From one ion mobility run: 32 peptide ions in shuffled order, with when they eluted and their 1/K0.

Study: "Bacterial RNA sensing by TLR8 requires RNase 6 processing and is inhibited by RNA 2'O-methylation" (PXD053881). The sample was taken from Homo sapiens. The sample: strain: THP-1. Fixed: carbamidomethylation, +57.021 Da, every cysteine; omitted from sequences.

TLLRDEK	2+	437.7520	6.9	0.791
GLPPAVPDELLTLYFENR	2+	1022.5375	91.3	1.206
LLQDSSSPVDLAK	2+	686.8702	44.6	0.980
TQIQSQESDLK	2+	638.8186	12.8	0.931
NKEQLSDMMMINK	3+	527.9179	43.8	0.796
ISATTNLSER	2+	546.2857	16.3	0.859
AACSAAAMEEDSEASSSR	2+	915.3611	16.8	1.069
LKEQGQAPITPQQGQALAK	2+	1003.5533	26.6	1.192
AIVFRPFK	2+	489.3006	39.8	0.840
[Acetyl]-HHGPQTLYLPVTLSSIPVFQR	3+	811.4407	85.9	0.954
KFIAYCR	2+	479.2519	12.7	0.834
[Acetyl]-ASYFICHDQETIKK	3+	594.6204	30.0	0.818
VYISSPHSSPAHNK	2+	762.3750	7.2	1.047
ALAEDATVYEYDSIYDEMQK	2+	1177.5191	77.7	1.237
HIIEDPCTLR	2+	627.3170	24.8	0.927
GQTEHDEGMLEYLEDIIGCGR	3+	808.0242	90.5	0.938
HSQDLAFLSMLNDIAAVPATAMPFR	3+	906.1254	94.7	1.004
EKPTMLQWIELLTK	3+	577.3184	89.9	0.796
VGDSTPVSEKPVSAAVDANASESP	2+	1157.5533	42.7	1.216
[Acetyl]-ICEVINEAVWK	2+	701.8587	79.0	0.970
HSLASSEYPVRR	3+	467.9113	9.3	0.784
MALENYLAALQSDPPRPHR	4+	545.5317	71.3	0.791
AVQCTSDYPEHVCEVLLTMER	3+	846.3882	75.5	0.948
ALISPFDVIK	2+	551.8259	77.2	0.877
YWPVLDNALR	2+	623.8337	73.8	0.935
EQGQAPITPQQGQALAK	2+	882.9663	29.8	1.085
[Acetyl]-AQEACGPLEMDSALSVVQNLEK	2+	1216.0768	88.2	1.296
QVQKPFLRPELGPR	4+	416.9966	30.4	0.809
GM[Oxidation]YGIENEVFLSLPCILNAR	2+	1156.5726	91.2	1.261
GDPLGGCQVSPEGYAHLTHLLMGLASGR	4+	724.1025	86.6	0.885
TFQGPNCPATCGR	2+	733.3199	17.3	0.964
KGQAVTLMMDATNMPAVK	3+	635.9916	61.2	0.887